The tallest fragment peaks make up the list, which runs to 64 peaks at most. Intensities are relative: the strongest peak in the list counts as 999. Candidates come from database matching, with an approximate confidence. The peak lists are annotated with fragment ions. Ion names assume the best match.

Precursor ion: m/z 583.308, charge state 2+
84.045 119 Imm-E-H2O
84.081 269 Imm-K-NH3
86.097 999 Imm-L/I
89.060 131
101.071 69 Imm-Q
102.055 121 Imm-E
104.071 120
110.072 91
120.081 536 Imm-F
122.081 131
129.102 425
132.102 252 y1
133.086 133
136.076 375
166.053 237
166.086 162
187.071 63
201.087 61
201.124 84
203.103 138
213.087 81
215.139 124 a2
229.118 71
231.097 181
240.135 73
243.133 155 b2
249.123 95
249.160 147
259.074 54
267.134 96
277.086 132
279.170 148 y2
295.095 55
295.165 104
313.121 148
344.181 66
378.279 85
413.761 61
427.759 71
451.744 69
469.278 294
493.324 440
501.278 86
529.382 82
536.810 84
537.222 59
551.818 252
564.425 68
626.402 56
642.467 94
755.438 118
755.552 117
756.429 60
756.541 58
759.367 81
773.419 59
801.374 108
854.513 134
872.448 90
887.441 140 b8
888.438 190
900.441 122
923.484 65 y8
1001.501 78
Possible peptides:
1. LEKEAQTSFL 50%
2. ELTQTDKALF 5%
Measured neutral mass: 1164.601 Da

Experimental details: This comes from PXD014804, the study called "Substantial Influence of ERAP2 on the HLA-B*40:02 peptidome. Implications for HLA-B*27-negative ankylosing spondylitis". In terms of species, the sample is from Homo sapiens. Sample details: strain: HMy2.C1R transfected with HLA-B*40:02; material: B lymphoblastoid cells; extract: HLA class I-bound peptides (W6/32 immunoaffinity, acid elution). Enzyme field: none; sample not digested. Spectra were recorded on Q Exactive using HCD fragmentation.